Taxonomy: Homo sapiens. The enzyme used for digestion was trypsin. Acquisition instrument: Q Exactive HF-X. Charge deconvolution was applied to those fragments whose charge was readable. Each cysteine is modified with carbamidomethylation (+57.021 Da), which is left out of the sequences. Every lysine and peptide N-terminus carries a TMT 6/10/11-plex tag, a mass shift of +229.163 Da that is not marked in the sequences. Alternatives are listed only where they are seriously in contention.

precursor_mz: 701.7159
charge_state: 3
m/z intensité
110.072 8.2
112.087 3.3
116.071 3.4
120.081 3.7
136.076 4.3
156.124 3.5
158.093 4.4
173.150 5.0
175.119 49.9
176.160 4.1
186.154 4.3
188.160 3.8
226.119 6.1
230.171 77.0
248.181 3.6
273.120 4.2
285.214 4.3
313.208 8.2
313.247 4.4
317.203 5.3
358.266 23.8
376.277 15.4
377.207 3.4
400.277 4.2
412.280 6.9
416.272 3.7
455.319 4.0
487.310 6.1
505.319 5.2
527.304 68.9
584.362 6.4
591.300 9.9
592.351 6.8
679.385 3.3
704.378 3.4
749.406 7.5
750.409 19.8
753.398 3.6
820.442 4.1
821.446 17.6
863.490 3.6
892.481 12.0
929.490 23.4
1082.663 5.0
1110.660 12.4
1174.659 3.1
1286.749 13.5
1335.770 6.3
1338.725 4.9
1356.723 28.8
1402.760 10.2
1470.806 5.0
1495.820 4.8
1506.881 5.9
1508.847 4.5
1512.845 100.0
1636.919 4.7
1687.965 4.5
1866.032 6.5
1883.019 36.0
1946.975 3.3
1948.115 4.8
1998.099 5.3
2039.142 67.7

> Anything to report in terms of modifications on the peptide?
Yes. Modification entry: oxidation on M1.

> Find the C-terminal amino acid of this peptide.
Arginine, symbol R.

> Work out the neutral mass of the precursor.
It comes to 2102.126 Da, via (m/z − 1.00728) × 3.

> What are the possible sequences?
M(ox)VDPEKPQLGMIDR
How sure: 99%

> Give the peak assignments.
| m/z | ion |
|---|---|
| 112.09 | Imm-R-NH3 |
| 158.09 | y1-NH3 |
| 175.12 | y1 |
| 230.17 | whole tag |
| 273.12 | y2-NH3 |
| 377.21 | b1 |
| 412.28 | b2-CH4SO |
| 527.30 | b3-CH4SO |
| 584.36 | int. PEK |
| 591.30 | b3 |
| 704.38 | y6 |
| 753.40 | b5-CH4SO |
| 929.49 | y8 |
| 1110.66 | b6-CH4SO |
| 1174.66 | b6 |
| 1286.75 | y9 |
| 1335.77 | b8-CH4SO |
| 1495.82 | b9-NH3 |
| 1512.85 | b9 |
| 1636.92 | b11-CH4SO |